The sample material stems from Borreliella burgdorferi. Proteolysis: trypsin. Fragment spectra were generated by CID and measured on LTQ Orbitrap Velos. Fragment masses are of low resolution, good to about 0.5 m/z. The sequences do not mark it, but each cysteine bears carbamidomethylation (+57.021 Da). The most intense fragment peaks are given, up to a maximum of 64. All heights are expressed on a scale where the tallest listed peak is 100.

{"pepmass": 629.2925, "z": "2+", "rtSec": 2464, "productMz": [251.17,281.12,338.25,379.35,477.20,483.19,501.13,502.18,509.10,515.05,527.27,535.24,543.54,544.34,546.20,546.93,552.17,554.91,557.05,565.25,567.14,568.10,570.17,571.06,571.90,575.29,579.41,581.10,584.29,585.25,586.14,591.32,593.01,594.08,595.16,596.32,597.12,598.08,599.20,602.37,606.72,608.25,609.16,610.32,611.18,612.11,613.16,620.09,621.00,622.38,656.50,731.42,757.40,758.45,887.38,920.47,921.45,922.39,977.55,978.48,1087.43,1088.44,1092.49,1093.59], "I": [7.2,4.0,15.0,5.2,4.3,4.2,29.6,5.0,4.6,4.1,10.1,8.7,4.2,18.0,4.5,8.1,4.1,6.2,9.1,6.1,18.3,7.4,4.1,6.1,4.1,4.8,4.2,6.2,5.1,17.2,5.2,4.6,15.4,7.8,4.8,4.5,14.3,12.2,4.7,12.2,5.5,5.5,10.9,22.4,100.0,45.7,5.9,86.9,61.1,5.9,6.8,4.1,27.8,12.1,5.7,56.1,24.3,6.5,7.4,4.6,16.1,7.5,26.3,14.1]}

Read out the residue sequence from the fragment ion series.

The precursor appears at m/z 629.2925 with charge 2+; its neutral mass is 1256.570 Da.

y fragments, read from the C-terminus, starting with one water and one proton (19.018):
y2 281.12: +262.10 = maybe D + F, or D + M(+15.99), or M + M, or V + Y; order not shown
y3 338.25: +57.13 = G
y4 501.13: +162.88 = Y
y5 602.37: +101.24 = T
y7 887.38: +285.01 = maybe E + R, or V + W; order not shown
y9 1087.43: +200.05 = maybe A + E, or L/I + S, or T + V; order not shown
Beyond the last y ion, up to the whole peptide (MH+): 170.15 = maybe A + V, or G + L/I; order not shown

b ladder as read from the N-terminus, with a proton (1.007) as the base:
b? 527.27: +526.26 = an unassigned stretch
b? 757.40: +230.13 = maybe D + D, or E + T, or M + V; order not shown
b? 920.47: +163.07 = Y
b? 977.55: +57.08 = G
b? 1092.49: +114.94 = D
MH+ minus water minus the last b ion: 147.08 = possibly F, or M(+15.99)

From b 527.27, y 887.38 and the neutral mass: 156.06 = R
From b 527.27, y 602.37 and the neutral mass: 128.95 = E

Sequence with mass gaps: [gap 170.15][gap 200.05]RETYGD[gap 147.08].

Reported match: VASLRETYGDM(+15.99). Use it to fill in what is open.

- VA: calculated 170.106, observed 170.15
- SL: calculated 200.116, observed 200.05
- M(+15.99): calculated 147.035, observed 147.08
The whole peptide comes to 1256.571 Da, against 1256.570 measured.

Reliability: near certain, 99%
Annotated peaks: 281.12 is y2, 338.25 is y3, 483.19 is y4-H2O, 501.13 is y4, 502.18 is y4 isotope, 527.27 is b5, 535.24 is y9-H2O++, 544.34 is y9++, 546.93 is b10++, 602.37 is y5, 620.09 is precursor-H2O++, 757.40 is b7, 758.45 is b7 isotope, 887.38 is y7, 920.47 is b8, 921.45 is b8 isotope, 977.55 is b9, 978.48 is b9 isotope, 1087.43 is y9, 1088.44 is y9 isotope, 1092.49 is b10, 1093.59 is b10 isotope